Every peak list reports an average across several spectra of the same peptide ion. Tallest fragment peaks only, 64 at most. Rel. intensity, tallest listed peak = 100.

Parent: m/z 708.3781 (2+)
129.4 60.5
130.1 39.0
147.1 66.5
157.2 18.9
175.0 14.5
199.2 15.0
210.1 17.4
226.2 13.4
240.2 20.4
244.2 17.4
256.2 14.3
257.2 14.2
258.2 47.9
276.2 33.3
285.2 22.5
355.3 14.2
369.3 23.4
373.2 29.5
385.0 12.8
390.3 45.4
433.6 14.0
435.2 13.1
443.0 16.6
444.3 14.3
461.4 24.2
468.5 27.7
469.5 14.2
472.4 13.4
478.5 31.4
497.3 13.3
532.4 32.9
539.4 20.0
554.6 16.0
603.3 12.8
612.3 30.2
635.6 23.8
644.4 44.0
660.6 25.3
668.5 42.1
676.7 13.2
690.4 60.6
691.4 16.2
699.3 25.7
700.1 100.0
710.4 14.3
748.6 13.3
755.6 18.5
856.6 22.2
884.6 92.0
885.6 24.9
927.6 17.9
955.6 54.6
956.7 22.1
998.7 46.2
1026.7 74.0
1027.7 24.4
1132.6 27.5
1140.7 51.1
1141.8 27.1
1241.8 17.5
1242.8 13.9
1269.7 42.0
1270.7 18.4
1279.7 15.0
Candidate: RVIVAESEAANEK [very strong]
Mods: none
Chemical formula: C59H102N18O22
Calculated mass: 1414.7416 Da
Explained intensity: 61%
Bonds covered: 11 of 12
Order not fixed by the main ion series: R1-V2
Explained peaks:
129.4 60.5 (?)
130.1 39.0 (y1-NH3)
147.1 66.5 (y1)
157.2 18.9 (?)
175.0 14.5 (?)
199.2 15.0 (?)
210.1 17.4 (?)
226.2 13.4 (?)
240.2 20.4 (?)
244.2 17.4 (?)
256.2 14.3 (b2)
257.2 14.2 (?)
258.2 47.9 (y2-H2O)
276.2 33.3 (y2)
285.2 22.5 (?)
355.3 14.2 (?)
369.3 23.4 (b3)
373.2 29.5 (y3-NH3)
385.0 12.8 (?)
390.3 45.4 (y3)
433.6 14.0 (?)
435.2 13.1 (?)
443.0 16.6 (b8²⁺)
444.3 14.3 (y4-NH3)
461.4 24.2 (y4)
468.5 27.7 (b4)
469.5 14.2 (?)
472.4 13.4 (?)
478.5 31.4 (b9²⁺)
497.3 13.3 (?)
532.4 32.9 (y5)
539.4 20.0 (b5)
554.6 16.0 (?)
603.3 12.8 (?)
612.3 30.2 (?)
635.6 23.8 (b12²⁺)
644.4 44.0 (y6-NH3)
660.6 25.3 (?)
668.5 42.1 (b6)
676.7 13.2 (?)
690.4 60.6 (?)
691.4 16.2 (?)
699.3 25.7 (prec-H2O²⁺)
700.1 100.0 (?)
710.4 14.3 (?)
748.6 13.3 (y7)
755.6 18.5 (b7)
856.6 22.2 (a8)
884.6 92.0 (b8)
885.6 24.9 (b8 M+1)
927.6 17.9 (a9)
955.6 54.6 (b9)
956.7 22.1 (b9 M+1)
998.7 46.2 (?)
1026.7 74.0 (b10)
1027.7 24.4 (b10 M+1)
1132.6 27.5 (?)
1140.7 51.1 (b11)
1141.8 27.1 (b11 M+1)
1241.8 17.5 (?)
1242.8 13.9 (?)
1269.7 42.0 (b12)
1270.7 18.4 (b12 M+1)
1279.7 15.0 (?)

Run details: The sample was sourced from Zea mays. The experiment used HCD for fragmentation. MS2 resolution: low (0.5 m/z tolerance).